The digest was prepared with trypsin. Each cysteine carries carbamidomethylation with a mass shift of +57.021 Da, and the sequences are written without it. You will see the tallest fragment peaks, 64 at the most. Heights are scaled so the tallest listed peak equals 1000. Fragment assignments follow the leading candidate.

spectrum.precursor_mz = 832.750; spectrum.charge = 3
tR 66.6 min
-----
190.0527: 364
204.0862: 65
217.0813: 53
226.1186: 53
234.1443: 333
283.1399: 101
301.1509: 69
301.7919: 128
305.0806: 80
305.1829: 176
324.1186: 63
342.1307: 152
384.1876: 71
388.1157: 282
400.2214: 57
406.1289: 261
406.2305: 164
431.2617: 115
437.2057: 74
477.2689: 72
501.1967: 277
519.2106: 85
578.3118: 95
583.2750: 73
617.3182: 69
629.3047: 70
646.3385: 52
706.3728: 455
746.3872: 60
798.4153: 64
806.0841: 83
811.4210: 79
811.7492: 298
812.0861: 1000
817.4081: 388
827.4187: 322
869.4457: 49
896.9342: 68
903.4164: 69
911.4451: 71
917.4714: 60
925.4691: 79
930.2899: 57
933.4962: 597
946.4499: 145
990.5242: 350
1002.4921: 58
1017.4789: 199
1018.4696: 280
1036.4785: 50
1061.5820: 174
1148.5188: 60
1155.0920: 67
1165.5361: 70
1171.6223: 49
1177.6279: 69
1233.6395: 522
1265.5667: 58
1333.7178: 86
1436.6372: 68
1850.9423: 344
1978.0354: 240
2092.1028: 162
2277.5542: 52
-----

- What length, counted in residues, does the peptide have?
  24 residues.

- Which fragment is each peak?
  y2 +SK at 234.1443; y3 +A at 305.1829; y4 +T at 406.2305; y5 +A at 477.2689; y6 +T at 578.3118; y8 +GA at 706.3728; y10 +VQ at 933.4962; y11 +K at 1061.5820; y13 +GD at 1233.6395; y13²⁺ at 617.3182; y19²⁺ at 925.4691; y20 +K at 1978.0354; b1 +[Acetyl]-M[Oxidation] at 190.0527; b2 +D at 305.0806; b3 +T at 406.1289; b4 +I at 519.2106; b8 at 903.4164; b9 +N at 1017.4789; y9-NH3 at 817.4081; b3-CH4SO at 342.1307; b3-H2O at 388.1157; b4-H2O at 501.1967; b5-H2O at 629.3047; p-CH4SO³⁺ at 811.4210; int DT at 217.0813; int GDK at 301.1509; int VGDK at 400.2214

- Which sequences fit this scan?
  1. [Acetyl]-M[Oxidation]DTIKNAANFVGDKVQGATATASK	near certain, 99%

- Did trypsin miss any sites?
  2: after K5 and K14.

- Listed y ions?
  y2, y3, y4, y5, y6, y8, y10, y11, y13, y19 and y20.